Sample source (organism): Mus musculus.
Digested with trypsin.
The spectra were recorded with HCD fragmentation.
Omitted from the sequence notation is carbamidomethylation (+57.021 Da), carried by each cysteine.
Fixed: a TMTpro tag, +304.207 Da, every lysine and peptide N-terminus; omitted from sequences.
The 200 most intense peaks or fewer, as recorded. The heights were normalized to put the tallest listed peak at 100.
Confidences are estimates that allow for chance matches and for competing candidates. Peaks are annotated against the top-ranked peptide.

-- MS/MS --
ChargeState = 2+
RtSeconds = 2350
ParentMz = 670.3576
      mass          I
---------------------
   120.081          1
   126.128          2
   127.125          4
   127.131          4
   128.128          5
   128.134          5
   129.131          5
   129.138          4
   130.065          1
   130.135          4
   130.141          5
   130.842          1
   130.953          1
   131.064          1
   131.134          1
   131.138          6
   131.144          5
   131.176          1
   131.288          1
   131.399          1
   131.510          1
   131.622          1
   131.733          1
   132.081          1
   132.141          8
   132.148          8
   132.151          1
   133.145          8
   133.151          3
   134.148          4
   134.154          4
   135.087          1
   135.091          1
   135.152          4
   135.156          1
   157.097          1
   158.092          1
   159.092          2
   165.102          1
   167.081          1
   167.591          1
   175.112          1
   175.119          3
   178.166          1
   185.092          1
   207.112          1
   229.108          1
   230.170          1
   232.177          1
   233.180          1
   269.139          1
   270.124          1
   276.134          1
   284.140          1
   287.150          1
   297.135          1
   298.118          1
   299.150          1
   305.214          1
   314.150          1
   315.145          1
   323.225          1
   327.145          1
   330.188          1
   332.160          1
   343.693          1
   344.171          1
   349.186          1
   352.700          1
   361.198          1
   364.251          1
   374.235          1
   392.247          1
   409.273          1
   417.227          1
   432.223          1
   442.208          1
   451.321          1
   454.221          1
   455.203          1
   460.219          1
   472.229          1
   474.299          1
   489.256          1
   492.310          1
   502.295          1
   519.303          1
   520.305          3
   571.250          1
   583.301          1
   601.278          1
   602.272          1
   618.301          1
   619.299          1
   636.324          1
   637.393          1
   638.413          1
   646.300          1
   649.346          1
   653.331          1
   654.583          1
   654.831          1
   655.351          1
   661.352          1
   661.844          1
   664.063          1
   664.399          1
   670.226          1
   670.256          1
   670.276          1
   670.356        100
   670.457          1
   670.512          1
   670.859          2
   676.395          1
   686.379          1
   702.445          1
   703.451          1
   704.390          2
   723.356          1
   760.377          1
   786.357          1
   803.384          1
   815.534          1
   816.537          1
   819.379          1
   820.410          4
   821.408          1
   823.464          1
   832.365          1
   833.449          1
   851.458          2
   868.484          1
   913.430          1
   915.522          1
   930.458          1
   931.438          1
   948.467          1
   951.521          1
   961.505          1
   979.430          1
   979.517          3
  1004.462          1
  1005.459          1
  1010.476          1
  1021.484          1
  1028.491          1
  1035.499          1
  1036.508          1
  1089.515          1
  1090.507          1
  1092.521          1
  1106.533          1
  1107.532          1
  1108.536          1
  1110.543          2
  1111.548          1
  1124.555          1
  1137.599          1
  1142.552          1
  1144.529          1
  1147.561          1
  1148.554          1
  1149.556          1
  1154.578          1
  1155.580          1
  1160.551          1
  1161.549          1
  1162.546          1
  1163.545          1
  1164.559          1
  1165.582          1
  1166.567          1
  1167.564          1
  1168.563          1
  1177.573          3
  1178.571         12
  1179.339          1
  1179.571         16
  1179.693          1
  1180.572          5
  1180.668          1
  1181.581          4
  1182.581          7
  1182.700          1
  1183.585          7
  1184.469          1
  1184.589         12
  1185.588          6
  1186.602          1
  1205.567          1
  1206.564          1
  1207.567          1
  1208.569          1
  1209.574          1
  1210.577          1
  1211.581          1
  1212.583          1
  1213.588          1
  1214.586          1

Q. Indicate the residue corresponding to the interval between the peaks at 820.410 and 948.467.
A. For a gap of 128.057, the match is glutamine (Q), with residue mass 128.059.

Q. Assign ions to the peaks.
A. 175.119 (y1); 361.198 (y2); 489.256 (y3); 636.324 (y4); 723.356 (y5); 820.410 (y6); 948.467 (y7); 392.247 (b1); 520.305 (b2); 704.390 (b4); 851.458 (b5); 979.517 (b6); 158.092 (y1-NH3); 344.171 (y2-NH3); 472.229 (y3-NH3); 619.299 (y4-NH3); 803.384 (y6-NH3); 930.458 (y7-H2O); 931.438 (y7-NH3); 502.295 (b2-H2O); 686.379 (b4-H2O); 833.449 (b5-H2O); 961.505 (b6-H2O); 364.251 (a1); 492.310 (a2); 676.395 (a4); 823.464 (a5); 951.521 (a6); 661.352 (precursor-H2O^2); 661.844 (precursor-NH3^2); 670.356 (precursor^2); 314.150 (internal-PSF-H2O); 332.160 (internal-PSF); 460.219 (internal-QPSF); 646.300 (internal-PSFQW); 120.081 (F immonium); 159.092 (W immonium); 305.214 (tag ion); 126.128 (reporter ion); 127.125 (reporter ion); 127.131 (reporter ion); 128.128 (reporter ion); 128.134 (reporter ion); 129.131 (reporter ion); 129.138 (reporter ion); 130.135 (reporter ion); 130.141 (reporter ion); 131.134 (reporter ion); 131.138 (reporter ion); 131.144 (reporter ion); 132.141 (reporter ion); 132.148 (reporter ion); 132.151 (reporter ion); 133.145 (reporter ion); 133.151 (reporter ion); 134.148 (reporter ion); 134.154 (reporter ion); 135.152 (reporter ion); 135.156 (reporter ion); 670.859 (precursor^2 M+1); 821.408 (y6 M+1)

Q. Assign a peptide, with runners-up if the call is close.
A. SQPSFQWR
Estimated confidence: firm